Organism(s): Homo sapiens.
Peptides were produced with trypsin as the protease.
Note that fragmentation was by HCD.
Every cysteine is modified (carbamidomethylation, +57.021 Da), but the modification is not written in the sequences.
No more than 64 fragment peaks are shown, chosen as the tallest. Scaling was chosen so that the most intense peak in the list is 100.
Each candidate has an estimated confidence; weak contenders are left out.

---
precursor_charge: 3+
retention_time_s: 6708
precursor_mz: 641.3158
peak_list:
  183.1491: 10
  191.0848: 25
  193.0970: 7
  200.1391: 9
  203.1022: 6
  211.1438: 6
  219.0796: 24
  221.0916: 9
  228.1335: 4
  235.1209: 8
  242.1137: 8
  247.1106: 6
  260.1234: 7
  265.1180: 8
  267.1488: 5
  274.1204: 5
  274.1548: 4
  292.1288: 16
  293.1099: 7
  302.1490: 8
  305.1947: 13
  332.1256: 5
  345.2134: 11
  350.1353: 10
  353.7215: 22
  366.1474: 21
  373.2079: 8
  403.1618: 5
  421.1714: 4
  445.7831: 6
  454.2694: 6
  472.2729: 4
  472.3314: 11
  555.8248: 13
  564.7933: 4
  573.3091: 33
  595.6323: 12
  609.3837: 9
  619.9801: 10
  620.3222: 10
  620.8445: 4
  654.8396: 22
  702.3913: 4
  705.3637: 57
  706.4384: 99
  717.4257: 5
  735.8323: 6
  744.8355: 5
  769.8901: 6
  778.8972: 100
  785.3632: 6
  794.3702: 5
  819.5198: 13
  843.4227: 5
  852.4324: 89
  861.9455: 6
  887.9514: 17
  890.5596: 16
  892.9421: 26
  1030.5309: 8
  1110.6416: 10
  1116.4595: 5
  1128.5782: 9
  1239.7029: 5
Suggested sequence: M[Oxidation]AFFTYPTLTEICRR
Confidence: 90%
Modified residues: oxidation on M1
Calculated mass: 1920.9226 Da
Mass error: +1.5 ppm
Share of listed intensity explained: 48%
Bonds covered: 6 of 14
Assigned peaks: 573.31 = y9++ | 654.84 = y10++ | 705.36 = y11++ | 778.90 = y12++ | 852.43 = y13++ | 887.95 = y14++ | 219.08 = b2 | 366.15 = b3 | 1128.58 = y9-NH3 | 564.79 = y9-NH3++ | 769.89 = y12-H2O++ | 843.42 = y13-H2O++ | 302.15 = b3-CH4SO | 191.08 = a2 | 619.98 = p-CH4SO+++ | 265.12 = internal TY | 274.12 = internal IC | 403.16 = internal EIC